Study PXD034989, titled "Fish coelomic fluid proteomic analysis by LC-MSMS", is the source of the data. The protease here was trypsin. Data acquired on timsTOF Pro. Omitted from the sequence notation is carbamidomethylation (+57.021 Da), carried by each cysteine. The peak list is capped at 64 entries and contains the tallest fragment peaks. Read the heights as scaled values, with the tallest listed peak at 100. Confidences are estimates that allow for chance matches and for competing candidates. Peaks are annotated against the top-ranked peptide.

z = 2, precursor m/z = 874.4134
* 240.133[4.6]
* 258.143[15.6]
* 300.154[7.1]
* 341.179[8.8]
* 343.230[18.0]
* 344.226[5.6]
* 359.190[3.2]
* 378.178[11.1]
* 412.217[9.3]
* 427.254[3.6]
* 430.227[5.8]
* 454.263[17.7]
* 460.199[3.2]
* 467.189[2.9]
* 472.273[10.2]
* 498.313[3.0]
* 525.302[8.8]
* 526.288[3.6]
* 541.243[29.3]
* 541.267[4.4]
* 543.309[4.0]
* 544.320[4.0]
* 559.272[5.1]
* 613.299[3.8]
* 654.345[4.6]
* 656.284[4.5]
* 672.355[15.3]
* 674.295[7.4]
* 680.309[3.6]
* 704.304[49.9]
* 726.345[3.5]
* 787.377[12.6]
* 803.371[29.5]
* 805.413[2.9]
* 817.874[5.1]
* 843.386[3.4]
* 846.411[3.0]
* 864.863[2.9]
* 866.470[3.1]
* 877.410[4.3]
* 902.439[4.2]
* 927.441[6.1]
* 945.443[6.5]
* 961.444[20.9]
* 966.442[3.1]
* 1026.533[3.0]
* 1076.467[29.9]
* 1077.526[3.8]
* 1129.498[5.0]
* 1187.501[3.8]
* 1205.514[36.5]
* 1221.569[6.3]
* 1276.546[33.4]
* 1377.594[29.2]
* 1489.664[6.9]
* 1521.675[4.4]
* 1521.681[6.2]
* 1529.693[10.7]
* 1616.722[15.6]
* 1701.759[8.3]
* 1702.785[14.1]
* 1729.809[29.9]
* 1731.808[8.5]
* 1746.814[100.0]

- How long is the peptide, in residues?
  16 residues in total.

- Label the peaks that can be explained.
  {"378.18": "y3 +CAK", "541.24": "y4 +Y", "704.30": "y5 +Y", "803.37": "y6 +V", "961.44": "y8 +SA", "1076.47": "y9 +D", "1205.51": "y10 +E", "1276.55": "y11 +A", "1377.59": "y12 +T", "817.87": "y15(2+) +SGL", "258.14": "b3 +LSG", "472.27": "b5 +LT", "543.31": "b6 +A", "672.36": "b7 +E", "787.38": "b8 +D", "945.44": "b10 +SA", "1187.50": "y10-18", "1529.69": "y14-18", "1616.72": "y15-18", "240.13": "b3-18", "454.26": "b5-18", "525.30": "b6-18", "654.35": "b7-18", "927.44": "b10-18", "359.19": "internal SGLT"}

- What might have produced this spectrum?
  LSGLTAEDSAVYYCAK
Assignment confidence: very high, 99%
Alternatives: none close

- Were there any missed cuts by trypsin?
  Missed cleavages: none.

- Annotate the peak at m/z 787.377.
  The peak at m/z 787.377 comes from b8, that is, the first 8 residues (LSGLTAED), charge 1+.

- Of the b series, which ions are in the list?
  b3, b5, b6, b7, b8 and b10.